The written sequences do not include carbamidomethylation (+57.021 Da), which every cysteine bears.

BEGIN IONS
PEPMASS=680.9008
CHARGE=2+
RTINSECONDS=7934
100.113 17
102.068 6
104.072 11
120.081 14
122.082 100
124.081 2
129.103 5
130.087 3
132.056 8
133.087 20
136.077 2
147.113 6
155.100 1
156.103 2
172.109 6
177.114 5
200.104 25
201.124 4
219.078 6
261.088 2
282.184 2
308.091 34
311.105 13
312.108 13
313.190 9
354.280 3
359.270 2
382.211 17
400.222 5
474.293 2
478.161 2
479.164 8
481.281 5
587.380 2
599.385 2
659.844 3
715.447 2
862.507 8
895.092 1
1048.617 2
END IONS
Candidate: (carb)-GVLSVFQLDLVK, 90%
Modifications: carbamylation on the N-terminus | Molecular formula: C63H105N15O18 | Precursor mass error: +8.0 ppm | Share of listed intensity explained: 30% | Backbone bonds with an ion: 9 of 11 | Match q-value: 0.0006 | Organism: Ixodes scapularis | Measured neutral mass: 1359.787 Da | Residues whose order the peaks leave open: G1-V2, L10-V11
Ion assignments: 120.081 is imm(F), 129.103 is y1-H2O, 130.087 is y1-NH3, 147.113 is y1, 172.109 is a2, 200.104 is b2, 313.190 is b3, 359.270 is y3, 382.211 is b4-H2O, 400.222 is b4, 474.293 is y4, 481.281 is b5-H2O, 587.380 is y5, 715.447 is y6, 862.507 is y7, 1048.617 is y9

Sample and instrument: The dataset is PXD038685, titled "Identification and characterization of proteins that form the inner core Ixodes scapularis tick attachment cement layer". Organisms in this study: Ixodes scapularis and Oryctolagus cuniculus. Recorded for this sample: extract: urea protein extract, trypsin digest. Protein digestion was performed with trypsin. Spectra from Q Exactive HF.